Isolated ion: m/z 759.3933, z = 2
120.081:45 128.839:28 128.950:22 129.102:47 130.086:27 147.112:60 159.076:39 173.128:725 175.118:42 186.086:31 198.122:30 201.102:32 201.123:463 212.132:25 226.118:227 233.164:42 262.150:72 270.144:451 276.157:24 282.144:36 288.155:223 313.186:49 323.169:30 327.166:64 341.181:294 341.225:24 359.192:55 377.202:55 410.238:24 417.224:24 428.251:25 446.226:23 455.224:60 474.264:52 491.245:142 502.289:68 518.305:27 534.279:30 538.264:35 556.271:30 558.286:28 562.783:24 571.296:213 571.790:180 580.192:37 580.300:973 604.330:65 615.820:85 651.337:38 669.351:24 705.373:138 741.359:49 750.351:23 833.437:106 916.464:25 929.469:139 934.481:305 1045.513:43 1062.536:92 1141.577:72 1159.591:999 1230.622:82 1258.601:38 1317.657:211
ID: SISAPQTQTINTEK 0.99
Chemical formula: C63H108N18O25
Backbone bonds with an ion: 12 of 13
Neutral mass: 1516.772 Da
Residues the ladder does not order: S1-I2
Marked peaks: 1159.591 y10; 580.300 y10²⁺; 173.128 a2; 201.123 b2; 270.144 b3-H2O; 934.481 y8; 341.181 b4-H2O; 226.118 internal PQ; 288.155 b3; 571.296 y10-H2O²⁺; 1317.657 y12; 571.790 y10-NH3²⁺; 491.245 y4; 705.373 y6; 833.437 y7; 1062.536 y9; 615.820 y11²⁺; 1230.622 y11; 1141.577 b11; 604.330 y5; 327.166 internal PQT; 147.112 y1; 455.224 internal PQTQ; 377.202 y3; 359.192 b4; 129.102 y1-H2O; 1045.513 y9-NH3; 159.076 internal SA; 198.122 internal PQ-CO; 556.271 internal PQTQT; 130.086 y1-NH3; 916.464 y8-H2O; 276.157 y2; 669.351 internal PQTQTI; 417.224 y7²⁺

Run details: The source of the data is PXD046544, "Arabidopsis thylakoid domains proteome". The sample is from Arabidopsis thaliana. The sample: strain: Col-0; genotype: wild type; material: thylakoid grana fraction. The digesting enzyme was trypsin. Acquisition details: instrument Q Exactive, fragmentation HCD.